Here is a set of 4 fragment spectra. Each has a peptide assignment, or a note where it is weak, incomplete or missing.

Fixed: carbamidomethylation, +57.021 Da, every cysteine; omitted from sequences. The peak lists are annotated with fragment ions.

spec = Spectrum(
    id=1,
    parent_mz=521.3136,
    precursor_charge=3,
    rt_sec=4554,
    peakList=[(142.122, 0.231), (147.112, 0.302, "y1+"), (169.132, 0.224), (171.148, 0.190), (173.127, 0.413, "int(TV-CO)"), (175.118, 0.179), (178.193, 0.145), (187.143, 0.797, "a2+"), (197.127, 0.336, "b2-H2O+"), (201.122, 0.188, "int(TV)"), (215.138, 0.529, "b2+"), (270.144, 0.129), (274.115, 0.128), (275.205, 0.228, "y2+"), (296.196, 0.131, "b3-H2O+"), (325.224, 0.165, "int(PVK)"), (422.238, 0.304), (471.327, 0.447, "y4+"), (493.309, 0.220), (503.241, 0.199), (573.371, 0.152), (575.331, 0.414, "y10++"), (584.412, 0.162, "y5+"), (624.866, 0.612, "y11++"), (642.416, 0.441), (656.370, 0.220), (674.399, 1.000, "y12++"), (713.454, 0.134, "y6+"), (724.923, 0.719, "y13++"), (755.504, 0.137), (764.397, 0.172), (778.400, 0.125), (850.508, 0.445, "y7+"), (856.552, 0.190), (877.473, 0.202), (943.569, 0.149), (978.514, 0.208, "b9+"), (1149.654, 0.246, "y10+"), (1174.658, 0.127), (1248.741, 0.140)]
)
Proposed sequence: ITVVDALHEIPVKK 99%
Molecular formula: C72H124N18O20
Theoretical neutral mass: 1560.9239 Da
Explained intensity: 65%
Precursor neutral mass: 1560.919 Da

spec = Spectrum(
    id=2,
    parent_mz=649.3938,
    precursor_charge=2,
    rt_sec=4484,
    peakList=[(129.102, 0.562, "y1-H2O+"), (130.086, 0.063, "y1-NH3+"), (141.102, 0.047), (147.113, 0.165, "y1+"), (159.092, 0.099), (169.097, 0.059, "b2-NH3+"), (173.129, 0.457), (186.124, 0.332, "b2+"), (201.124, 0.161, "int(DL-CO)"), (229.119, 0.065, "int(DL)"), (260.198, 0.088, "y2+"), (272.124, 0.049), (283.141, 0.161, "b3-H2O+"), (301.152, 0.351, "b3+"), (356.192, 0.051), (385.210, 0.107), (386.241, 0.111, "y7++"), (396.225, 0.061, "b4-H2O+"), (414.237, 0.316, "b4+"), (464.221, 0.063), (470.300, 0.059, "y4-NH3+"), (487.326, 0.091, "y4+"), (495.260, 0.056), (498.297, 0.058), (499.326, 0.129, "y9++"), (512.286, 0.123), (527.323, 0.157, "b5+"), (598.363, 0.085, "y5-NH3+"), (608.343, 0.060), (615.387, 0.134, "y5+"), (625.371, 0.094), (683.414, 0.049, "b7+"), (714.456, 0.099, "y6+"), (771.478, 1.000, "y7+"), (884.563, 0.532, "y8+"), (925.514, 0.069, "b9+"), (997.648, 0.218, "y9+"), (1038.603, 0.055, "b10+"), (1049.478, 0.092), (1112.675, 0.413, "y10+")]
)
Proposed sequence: GKDLIGVQNLLK 99%
Molecular formula: C58H104N16O17
Theoretical neutral mass: 1296.7765 Da
Explained intensity: 80%
Precursor neutral mass: 1296.773 Da

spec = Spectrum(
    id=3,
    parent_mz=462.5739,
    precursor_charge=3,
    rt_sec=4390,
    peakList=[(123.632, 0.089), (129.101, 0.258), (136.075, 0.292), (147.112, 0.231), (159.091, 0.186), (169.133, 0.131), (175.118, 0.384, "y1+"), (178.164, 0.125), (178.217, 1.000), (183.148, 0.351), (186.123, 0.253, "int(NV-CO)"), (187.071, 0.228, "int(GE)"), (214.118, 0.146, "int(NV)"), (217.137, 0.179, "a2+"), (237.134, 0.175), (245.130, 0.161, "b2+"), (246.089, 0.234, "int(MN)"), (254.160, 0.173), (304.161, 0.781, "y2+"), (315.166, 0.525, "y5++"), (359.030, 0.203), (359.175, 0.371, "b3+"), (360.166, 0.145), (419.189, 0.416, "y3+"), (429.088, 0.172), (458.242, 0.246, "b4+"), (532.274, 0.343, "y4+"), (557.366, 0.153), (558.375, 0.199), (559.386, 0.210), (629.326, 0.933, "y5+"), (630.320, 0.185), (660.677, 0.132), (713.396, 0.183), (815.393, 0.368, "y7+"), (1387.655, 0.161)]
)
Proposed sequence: IMNVIGEPIDER 99%
Molecular formula: C59H100N16O20S
Theoretical neutral mass: 1384.7021 Da
Explained intensity: 54%
Precursor neutral mass: 1384.700 Da

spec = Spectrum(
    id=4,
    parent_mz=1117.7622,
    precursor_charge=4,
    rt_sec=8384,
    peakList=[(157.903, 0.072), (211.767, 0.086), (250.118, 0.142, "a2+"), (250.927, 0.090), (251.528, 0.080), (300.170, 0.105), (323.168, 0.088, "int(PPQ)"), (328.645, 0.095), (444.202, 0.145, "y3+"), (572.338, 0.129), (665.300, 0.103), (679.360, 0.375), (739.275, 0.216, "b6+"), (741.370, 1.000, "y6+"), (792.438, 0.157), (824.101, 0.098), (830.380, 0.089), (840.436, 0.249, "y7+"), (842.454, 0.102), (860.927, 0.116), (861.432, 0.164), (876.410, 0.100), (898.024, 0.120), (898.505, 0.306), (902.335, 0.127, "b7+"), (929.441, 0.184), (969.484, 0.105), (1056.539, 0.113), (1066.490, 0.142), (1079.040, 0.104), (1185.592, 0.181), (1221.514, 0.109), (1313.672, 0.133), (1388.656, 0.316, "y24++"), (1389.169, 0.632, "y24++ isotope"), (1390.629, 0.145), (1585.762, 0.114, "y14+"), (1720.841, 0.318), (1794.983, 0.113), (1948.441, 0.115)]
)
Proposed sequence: NYM[+15.9949]DAQYYGEIGIGTPPQCFTVVFDTGSSNLWVPSIHCK 60%
Precursor neutral mass: 4467.020 Da

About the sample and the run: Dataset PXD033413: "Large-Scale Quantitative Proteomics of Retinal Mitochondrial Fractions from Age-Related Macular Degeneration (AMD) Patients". The sample analysed here came from Homo sapiens. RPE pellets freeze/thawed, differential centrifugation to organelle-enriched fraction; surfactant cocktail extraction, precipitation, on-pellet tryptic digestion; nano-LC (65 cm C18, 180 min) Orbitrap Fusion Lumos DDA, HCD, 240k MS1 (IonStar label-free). The peptides result from digestion with trypsin. The instrument in this experiment was Orbitrap Fusion Lumos.